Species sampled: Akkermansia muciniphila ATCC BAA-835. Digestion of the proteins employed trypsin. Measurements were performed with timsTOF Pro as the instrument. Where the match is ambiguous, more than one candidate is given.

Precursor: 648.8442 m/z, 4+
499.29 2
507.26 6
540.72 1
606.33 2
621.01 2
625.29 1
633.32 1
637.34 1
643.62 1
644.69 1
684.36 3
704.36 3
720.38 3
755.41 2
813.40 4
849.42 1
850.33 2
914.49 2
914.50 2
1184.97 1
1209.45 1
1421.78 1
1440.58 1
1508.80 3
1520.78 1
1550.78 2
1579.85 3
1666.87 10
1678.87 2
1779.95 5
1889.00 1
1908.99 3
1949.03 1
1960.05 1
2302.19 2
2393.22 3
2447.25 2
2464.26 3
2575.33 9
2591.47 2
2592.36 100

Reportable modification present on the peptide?
None to report.

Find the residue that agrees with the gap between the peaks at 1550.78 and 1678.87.
The gap equals 128.09 and corresponds to lysine (K), which has a residue mass of 128.09.

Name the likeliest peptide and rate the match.
KAAEVGQELSASHELKPIAQETQK
ID confidence: very high

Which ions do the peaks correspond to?
633.32 is y5; 704.36 is y6; 914.50 is y8; 1421.78 is y12; 1508.80 is y13; 1579.85 is y14; 1666.87 is y15; 1779.95 is y16; 1908.99 is y17; 2393.22 is y22; 2464.26 is y23; 499.29 is b5; 684.36 is b7; 813.40 is b8; 507.26 is b10++; 1550.78 is b15; 1678.87 is b16; 1889.00 is b18; 1960.05 is b19; 2447.25 is y23-NH3; 2592.36 is precursor
Looks chimeric with: TDHYYTSETENVGQFR [z=3] - 606.33 is y5; 720.38 is y6; 849.42 is y7; 1440.58 is b12